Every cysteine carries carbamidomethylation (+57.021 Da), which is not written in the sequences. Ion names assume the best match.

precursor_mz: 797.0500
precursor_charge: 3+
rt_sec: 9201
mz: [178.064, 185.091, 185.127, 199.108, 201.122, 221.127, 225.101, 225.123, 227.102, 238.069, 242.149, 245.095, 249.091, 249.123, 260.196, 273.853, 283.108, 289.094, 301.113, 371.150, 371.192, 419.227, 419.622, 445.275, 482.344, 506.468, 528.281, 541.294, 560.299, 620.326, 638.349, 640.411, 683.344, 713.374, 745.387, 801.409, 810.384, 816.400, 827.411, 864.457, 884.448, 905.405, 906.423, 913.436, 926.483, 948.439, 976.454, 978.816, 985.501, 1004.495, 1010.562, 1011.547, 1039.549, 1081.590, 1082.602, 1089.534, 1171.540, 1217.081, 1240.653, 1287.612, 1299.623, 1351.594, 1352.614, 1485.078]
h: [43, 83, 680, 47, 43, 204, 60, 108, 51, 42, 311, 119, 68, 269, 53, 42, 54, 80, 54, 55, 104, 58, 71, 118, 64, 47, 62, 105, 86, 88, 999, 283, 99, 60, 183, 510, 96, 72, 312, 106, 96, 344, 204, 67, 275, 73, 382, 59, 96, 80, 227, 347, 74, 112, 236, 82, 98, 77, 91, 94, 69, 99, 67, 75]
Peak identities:
m/z 185.127: b2
m/z 976.454: y9
m/z 905.405: y8
m/z 906.423: b17-NH3(2+)
m/z 745.387: y7
m/z 445.275: y4
m/z 864.457: b9
m/z 1171.540: b11
m/z 560.299: y5
m/z 1089.534: y10
m/z 289.094: internal ACG
m/z 1299.623: b12
m/z 301.113: internal GQD
m/z 260.196: y2
Peptide candidates:
- ALSAVHSPTFCQLACGQDGQLK selected as M+1 (0.85)
- ALSAVHSPTFCQ(deam)LACGQDGQLK (0.05)
Modifications: only the fixed ones
Chemical formula: C101H162N30O33S2
Cleavages seen: 10 of 21
From protein: Ribonucleoprotein PTB-binding 1 (RAVER1, Q8IY67)
Residues: 241-262
Organism: Homo sapiens
Precursor neutral mass: 2388.128 Da (M+1 peak)
Residues whose order the peaks leave open: A1-L2, S3-T9, F10-C11, G16-Q17, G19-Q20, L21-K22

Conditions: The sample comes from Homo sapiens. Recorded for this sample: method: SILAC spike-in standard, Q Exactive LC-MS/MS. Enzyme: trypsin. Fragmentation was done with HCD.